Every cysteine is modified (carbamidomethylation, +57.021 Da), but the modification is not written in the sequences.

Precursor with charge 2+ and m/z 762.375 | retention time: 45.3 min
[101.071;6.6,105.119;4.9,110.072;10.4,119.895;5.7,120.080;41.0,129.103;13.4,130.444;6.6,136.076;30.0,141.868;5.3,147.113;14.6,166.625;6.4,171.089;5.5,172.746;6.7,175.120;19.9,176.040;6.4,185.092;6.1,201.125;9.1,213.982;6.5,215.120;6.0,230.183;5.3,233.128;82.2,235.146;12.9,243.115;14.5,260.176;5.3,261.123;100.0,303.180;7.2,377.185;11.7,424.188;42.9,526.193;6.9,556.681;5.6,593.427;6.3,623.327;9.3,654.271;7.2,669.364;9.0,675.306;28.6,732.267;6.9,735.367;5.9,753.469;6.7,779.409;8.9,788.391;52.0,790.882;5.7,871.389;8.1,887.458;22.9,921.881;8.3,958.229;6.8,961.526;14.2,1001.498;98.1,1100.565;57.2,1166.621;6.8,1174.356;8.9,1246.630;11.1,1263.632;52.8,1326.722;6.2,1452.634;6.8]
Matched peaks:
261.12,b2
1001.50,y8
233.13,a2
1100.57,y9
1263.63,y10
788.39,y6
424.19,b3
120.08,imm F
136.08,imm Y
675.31,y5
887.46,y7
175.12,y1
243.12,b2-18
377.19,int. YVN
303.18,y2
101.07,imm Q
ID: [Acetyl]-AFYVNVLNEEQR - firm, 99%
Elemental formula: C68H102N18O22; Calculated monoisotopic mass: 1522.7416 Da; Bonds covered: 8 of 11; From protein: Catalase (CAT, P04040); Position in protein: 445-456; Organism: Homo sapiens; Residues whose order the peaks leave open: A1-F2, N8-E10

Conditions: The sample originates from Homo sapiens. The digesting enzyme was trypsin. The peptide ions were fragmented by HCD.